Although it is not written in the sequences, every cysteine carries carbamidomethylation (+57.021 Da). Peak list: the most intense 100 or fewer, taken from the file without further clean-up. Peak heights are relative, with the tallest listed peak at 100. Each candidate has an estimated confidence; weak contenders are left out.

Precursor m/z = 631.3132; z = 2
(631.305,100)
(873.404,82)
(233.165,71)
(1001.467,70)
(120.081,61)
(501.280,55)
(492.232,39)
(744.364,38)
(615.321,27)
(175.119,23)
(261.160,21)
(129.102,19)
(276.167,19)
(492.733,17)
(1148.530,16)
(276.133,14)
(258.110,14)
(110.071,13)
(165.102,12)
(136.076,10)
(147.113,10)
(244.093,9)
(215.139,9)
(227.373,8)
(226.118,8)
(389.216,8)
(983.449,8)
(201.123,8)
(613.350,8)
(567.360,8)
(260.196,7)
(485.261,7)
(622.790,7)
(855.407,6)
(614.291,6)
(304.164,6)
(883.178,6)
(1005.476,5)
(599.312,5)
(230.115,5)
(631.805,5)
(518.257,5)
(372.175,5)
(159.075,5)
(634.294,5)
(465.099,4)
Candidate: IFQEENPQTR
Confidence: 0.99
PTMs: none | Explained intensity: 69% | Bonds covered: 8 of 9 | Neutral mass: 1260.612 Da
Assigned peaks: 120.081 -> immonium F | 175.119 -> y1 | 226.118 -> internal PQ | 230.115 -> internal QT | 233.165 -> a2 | 244.093 -> internal EN | 258.110 -> internal QE | 261.160 -> b2 | 276.133 -> internal FQ | 276.167 -> y2 | 389.216 -> b3 | 492.232 -> y8-H2O++ | 492.733 -> y8-H2O++ isotope | 501.280 -> y4 | 518.257 -> b4 | 615.321 -> y5 | 744.364 -> y6 | 855.407 -> y7-H2O | 873.404 -> y7 | 983.449 -> y8-H2O | 1001.467 -> y8 | 1148.530 -> y9

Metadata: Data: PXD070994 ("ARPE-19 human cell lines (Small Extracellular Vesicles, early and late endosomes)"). Material from Homo sapiens was analysed. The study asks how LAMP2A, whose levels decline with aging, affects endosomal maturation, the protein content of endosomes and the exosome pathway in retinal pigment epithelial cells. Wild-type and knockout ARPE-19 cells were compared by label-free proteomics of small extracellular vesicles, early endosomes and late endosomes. Sample conditions: strain: ARPE-19; material: late endosomes; genotype: wild type. Proteins were cut into peptides with trypsin. Source instrument: Q Exactive HF.